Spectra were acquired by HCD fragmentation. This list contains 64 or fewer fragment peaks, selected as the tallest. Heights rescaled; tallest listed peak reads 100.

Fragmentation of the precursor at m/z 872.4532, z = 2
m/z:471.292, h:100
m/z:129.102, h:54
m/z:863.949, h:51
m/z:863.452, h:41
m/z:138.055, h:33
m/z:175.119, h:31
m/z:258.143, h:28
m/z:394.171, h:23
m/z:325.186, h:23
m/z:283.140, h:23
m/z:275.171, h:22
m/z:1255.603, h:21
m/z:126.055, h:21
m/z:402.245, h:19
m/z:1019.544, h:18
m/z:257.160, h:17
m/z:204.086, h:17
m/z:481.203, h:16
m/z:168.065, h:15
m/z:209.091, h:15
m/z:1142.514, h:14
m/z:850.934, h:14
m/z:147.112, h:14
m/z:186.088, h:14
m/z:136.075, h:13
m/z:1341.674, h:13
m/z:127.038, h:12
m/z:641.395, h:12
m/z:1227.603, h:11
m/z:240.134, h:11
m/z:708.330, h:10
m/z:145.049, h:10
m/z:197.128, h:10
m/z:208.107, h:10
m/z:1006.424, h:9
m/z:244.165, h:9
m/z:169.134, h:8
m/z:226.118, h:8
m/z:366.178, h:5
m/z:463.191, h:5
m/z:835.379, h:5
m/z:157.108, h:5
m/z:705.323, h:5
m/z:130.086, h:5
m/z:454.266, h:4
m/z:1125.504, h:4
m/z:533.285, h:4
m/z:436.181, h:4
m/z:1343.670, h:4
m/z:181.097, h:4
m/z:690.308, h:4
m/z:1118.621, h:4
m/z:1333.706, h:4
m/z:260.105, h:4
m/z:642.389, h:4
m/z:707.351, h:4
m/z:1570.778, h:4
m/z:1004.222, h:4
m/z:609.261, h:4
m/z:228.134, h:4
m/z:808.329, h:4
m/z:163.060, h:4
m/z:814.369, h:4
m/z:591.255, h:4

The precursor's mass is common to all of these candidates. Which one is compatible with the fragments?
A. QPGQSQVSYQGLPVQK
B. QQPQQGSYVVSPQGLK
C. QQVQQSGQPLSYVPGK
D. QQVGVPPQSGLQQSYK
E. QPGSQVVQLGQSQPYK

The peptide is QPGQSQVSYQGLPVQK (A).

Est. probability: 99%
Labelled peaks:
129.102 y1-H2O
130.086 y1-NH3
136.075 imm Y
147.112 y1
169.134 int. PV-CO
186.088 int. GQ
197.128 int. PV
208.107 b2-H2O
209.091 b2-NH3
226.118 b2
228.134 int. QV
257.160 y2-H2O
258.143 y2-NH3
275.171 y2
283.140 b3
325.186 int. PVQ
394.171 b4-NH3
436.181 int. SYQG
454.266 y4-NH3
471.292 y4
481.203 b5-NH3
609.261 b6-NH3
641.395 y6
707.351 b7-H2O
708.330 b7-NH3
863.452 precursor-H2O²⁺
863.949 precursor-NH3²⁺
1019.544 y9
1118.621 y10
1142.514 b11-H2O
1255.603 b12-H2O
1333.706 y12